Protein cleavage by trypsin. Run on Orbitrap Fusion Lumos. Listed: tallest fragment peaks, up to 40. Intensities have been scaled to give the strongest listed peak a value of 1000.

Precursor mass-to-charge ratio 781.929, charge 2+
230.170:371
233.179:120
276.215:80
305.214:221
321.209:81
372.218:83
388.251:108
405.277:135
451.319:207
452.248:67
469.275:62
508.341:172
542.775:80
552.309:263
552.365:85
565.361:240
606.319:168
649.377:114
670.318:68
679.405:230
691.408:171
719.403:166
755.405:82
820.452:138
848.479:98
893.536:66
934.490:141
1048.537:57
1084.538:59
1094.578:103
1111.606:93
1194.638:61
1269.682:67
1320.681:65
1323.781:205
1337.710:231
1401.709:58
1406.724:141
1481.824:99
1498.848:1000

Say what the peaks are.
565.361 [y3]; 679.405 [y4]; 305.214 [whole tag]; 451.319 [y1]; 508.341 [y2]; 606.319 [b2-CH4SO]; 719.403 [b3-CH4SO]; 934.490 [b5-CH4SO]; 820.452 [b4-CH4SO]; 1094.578 [y7-NH3]; 1111.606 [y7]; 755.405 [a3]; 670.318 [b2]; 452.248 [b1]; 893.536 [y6]; 1048.537 [b7-CH4SO]

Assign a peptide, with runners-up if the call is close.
{"(+304.21)-M(+15.99)W(+31.99)ITNGGK(+304.21)": "90%"}

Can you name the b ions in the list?
b1 and b2.